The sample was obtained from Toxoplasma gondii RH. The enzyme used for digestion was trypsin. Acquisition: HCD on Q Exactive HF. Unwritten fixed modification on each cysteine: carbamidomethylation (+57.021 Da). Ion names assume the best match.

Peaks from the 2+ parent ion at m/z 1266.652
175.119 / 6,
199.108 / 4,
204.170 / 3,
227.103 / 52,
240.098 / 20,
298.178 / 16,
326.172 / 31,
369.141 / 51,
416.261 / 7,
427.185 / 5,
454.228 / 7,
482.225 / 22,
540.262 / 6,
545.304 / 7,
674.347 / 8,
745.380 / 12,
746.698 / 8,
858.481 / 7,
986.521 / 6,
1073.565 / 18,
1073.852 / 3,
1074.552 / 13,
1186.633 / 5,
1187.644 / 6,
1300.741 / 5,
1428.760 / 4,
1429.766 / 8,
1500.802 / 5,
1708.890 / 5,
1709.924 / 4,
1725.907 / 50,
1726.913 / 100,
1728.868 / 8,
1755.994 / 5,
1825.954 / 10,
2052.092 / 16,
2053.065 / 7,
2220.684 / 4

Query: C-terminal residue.
The residue is arginine (R).

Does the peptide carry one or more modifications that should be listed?
Yes. Mods: cyclisation to pyroglutamate on the N-terminus.

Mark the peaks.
[(175.12, "y1"), (416.26, "y3"), (545.30, "y4"), (674.35, "y5"), (745.38, "y6"), (858.48, "y7"), (986.52, "y8"), (1073.57, "y9"), (1186.63, "y10"), (1428.76, "y12"), (1725.91, "y15"), (240.10, "b2"), (369.14, "b3"), (482.23, "b4"), (1708.89, "y15-NH3"), (454.23, "a4"), (199.11, "internal PE-CO"), (227.10, "internal PE"), (326.17, "internal PEV"), (427.19, "internal PEAE"), (1187.64, "y10 M+1"), (1726.91, "y15 M+1")]

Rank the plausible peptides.
1. (-17.03)-QQELPEVPEAELLSQLAEEQLR | confident